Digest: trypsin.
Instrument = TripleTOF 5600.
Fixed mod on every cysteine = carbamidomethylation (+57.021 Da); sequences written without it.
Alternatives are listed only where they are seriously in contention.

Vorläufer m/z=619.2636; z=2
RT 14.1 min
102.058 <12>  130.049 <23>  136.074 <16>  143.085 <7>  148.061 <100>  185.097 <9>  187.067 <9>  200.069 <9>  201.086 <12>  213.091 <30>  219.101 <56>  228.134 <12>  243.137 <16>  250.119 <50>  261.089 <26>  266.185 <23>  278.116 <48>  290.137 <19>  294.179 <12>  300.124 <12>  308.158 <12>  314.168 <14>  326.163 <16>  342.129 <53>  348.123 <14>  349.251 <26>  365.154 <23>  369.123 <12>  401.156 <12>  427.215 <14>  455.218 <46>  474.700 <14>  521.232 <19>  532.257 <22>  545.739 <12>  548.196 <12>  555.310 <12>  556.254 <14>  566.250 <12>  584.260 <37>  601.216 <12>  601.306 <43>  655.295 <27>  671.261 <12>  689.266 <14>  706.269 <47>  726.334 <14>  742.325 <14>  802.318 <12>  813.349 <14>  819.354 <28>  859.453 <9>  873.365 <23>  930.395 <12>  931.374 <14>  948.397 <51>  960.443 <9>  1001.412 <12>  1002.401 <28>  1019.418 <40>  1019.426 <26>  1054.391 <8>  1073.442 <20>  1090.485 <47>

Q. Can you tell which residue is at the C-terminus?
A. Glutamate, symbol E.

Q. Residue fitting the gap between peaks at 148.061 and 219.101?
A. Gap: 71.040 | Match: alanine (A) | Residue mass: 71.037

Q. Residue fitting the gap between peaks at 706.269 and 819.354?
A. Subtraction gives 113.085, which matches the residue mass of leucine or isoleucine (L/I) (113.084).

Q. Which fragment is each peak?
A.
148.061,y1 +E
219.101,y2 +A
290.137,y3 +A
532.257,y5 +LE
278.116,b2 +NY
706.269,b6
819.354,b7 +L
948.397,b8 +E
1019.426,b9 +A
1090.485,b10 +A
130.049,y1-18
201.086,y2-18
261.089,b2-17
348.123,b3-17
802.318,b7-17
930.395,b8-18
931.374,b8-17
1001.412,b9-18
1002.401,b9-17
1073.442,b10-17
250.119,a2
342.129,internal PDE
455.218,internal PDEL
584.260,internal PDELE
655.295,internal PDELEA
136.074,imm. Y

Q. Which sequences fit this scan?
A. NYSPDELEAAE, probability 99%